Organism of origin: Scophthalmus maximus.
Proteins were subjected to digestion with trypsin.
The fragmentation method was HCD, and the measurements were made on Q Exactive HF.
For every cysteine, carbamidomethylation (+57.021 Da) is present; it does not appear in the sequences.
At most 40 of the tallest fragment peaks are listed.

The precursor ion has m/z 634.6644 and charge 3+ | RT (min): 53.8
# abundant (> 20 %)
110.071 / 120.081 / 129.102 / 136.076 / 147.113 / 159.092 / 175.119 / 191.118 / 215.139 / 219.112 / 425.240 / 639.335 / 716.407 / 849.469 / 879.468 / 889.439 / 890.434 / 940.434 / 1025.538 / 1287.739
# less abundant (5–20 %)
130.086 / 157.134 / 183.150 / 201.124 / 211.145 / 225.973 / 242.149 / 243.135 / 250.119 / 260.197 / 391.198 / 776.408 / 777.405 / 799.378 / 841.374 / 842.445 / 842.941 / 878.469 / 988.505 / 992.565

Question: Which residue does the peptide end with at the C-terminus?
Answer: That is lysine (K).

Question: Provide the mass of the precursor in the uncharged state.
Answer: With 1.00728 as the proton mass, (m/z − 1.00728) × 3 = 1900.971 Da.

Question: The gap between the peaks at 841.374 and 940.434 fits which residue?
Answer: Gap: 99.060 | Match: valine (V) | Residue mass: 99.068

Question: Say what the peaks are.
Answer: [(147.113, "y1"), (260.197, "y2"), (639.335, "y5"), (849.469, "y7"), (425.240, "y7²⁺"), (842.445, "y14²⁺"), (219.112, "b2"), (841.374, "b7"), (940.434, "b8"), (129.102, "y1-H2O"), (130.086, "y1-NH3"), (191.118, "a2"), (183.150, "LP-CO internal"), (211.145, "LP internal"), (215.139, "EL-CO internal"), (243.135, "EL internal"), (110.071, "imm H"), (120.081, "imm F"), (136.076, "imm Y"), (842.941, "y14²⁺+i")]

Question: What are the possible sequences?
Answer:
  AFVCHPEVLPIYSELK (confidence 99%)

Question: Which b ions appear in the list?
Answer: b2, b7 and b8.